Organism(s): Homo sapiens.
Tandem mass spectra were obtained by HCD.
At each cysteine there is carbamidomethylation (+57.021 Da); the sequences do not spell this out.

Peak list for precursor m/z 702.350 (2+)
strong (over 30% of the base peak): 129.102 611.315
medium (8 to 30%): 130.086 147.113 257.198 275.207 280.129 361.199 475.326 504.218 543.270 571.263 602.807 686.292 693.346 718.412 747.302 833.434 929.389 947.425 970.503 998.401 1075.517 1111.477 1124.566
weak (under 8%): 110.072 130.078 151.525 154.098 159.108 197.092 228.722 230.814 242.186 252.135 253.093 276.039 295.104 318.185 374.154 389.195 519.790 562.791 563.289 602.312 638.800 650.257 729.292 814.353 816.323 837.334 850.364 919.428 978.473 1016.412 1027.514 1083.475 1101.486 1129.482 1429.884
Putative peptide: [-17.0265]-QAPPGHDQDSLKK (confident)
Modifications: cyclisation to pyroglutamate on the N-terminus | Calculated monoisotopic mass: 1402.6841 Da | Share of listed intensity explained: 81% | Backbone bonds with an ion: 11 of 12 | Source protein: Golgi-associated PDZ and coiled-coil motif-containing protein (GOPC, Q9HD26) | Precursor neutral mass: 1402.685 Da | Stretches of unproven order: Q1-A2
Marked peaks: 110.072 imm(H), 129.102 y1-H2O, 130.086 y1-NH3, 147.113 y1, 242.186 LK internal, 252.135 a3, 253.093 HD internal, 257.198 y2-H2O, 275.207 y2, 280.129 b3, 389.195 PPGH internal, 475.326 y4, 504.218 PPGHD internal, 543.270 a6, 562.791 y10²⁺, 563.289 y10²⁺ 13C, 571.263 b6, 602.312 y11-H2O²⁺, 602.807 y11-NH3²⁺, 611.315 y11²⁺, 650.257 PGHDQD internal, 686.292 b7, 693.346 precursor-H2O²⁺, 718.412 y6, 814.353 b8, 833.434 y7, 929.389 b9, 970.503 y8, 998.401 b10-H2O, 1016.412 b10, 1027.514 y9, 1111.477 b11-H2O, 1124.566 y10, 1129.482 b11